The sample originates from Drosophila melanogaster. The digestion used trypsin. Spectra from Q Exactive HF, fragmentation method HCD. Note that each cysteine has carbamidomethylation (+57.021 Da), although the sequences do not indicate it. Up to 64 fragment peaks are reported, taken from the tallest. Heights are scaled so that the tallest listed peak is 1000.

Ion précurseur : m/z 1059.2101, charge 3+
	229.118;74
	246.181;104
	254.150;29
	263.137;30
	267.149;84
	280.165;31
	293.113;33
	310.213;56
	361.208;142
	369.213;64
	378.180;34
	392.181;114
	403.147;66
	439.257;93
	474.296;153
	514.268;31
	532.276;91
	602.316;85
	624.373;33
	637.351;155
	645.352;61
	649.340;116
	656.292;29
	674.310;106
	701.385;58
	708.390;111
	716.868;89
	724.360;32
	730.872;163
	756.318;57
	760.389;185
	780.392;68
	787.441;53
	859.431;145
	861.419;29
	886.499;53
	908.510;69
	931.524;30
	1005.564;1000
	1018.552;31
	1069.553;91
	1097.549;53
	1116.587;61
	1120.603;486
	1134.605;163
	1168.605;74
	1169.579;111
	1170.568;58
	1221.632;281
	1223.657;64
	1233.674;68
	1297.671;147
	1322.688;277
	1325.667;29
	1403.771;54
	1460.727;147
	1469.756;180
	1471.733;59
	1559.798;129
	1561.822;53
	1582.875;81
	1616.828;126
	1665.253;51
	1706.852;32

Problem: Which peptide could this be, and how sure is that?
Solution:
1) ISAEDSAGKPIVEYVFFTSEPSLAYIDVK (prob. 99%)

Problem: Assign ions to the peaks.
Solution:
m/z 246.181: y2
m/z 361.208: y3
m/z 474.296: y4
m/z 637.351: y5
m/z 708.390: y6
m/z 908.510: y8
m/z 1005.564: y9
m/z 1134.605: y10
m/z 1221.632: y11
m/z 1322.688: y12
m/z 1469.756: y13
m/z 1616.828: y14
m/z 674.310: b7
m/z 859.431: b9
m/z 1069.553: b11
m/z 1168.605: b12
m/z 1297.671: b13
m/z 649.340: b13^2
m/z 1460.727: b14
m/z 730.872: b14^2
m/z 1559.798: b15
m/z 780.392: b15^2
m/z 1706.852: b16
m/z 1116.587: y10-H2O
m/z 602.316: y11-H2O^2
m/z 254.150: b3-H2O
m/z 656.292: b7-H2O
m/z 1169.579: b22-NH3^2
m/z 229.118: int VE
m/z 263.137: int YV
m/z 293.113: int EY
m/z 310.213: int PIV
m/z 369.213: int PSLA
m/z 392.181: int VEY
m/z 403.147: int SAED
m/z 439.257: int PIVE
m/z 532.276: int PSLAY
m/z 701.385: int PIVEYV